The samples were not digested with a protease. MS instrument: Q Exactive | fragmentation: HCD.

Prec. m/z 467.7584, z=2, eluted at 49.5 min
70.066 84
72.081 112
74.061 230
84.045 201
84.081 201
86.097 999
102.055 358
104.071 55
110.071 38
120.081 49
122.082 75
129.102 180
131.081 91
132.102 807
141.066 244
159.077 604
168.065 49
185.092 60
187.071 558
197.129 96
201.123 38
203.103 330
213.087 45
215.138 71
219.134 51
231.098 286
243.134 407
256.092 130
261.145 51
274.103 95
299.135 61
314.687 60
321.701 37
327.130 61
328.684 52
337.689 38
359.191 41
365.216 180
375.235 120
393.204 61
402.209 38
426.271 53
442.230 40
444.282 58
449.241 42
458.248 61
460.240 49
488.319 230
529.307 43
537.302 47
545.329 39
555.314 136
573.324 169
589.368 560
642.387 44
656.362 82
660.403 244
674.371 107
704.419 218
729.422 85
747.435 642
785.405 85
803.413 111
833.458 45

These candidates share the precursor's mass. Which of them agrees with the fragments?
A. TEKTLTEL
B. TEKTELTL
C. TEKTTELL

The answer is A, TEKTLTEL.

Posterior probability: 0.99
Fragment ions: immonium L/I (86.10), y1 (132.10), y2-H2O (243.13), immonium E (102.06), a2 (203.10), b2 (231.10), a1 (74.06), y6 (704.42), immonium E-H2O (84.05), immonium K-NH3 (84.08), b5 (573.32), b5-H2O (555.31), b7 (803.41), b6 (674.37), internal TL-H2O (197.13), b7-H2O (785.41), b6-H2O (656.36), internal TL (215.14), b7-H2O++ (393.20), internal KTLT (444.28), b6-H2O++ (328.68), y2 (261.15), b4 (460.24), b2-H2O (213.09), y7 (833.46), b3 (359.19), b4-H2O (442.23), a5 (545.33), b6++ (337.69), b7++ (402.21)
Likely co-fragmented peptide: GESATLRSL, charge 2, m/z 467.25; its peaks: b2 (187.07), y2 (219.13), b3 (274.10), y3 (375.24), y4 (488.32), y5 (589.37), y6 (660.40), y7 (747.44)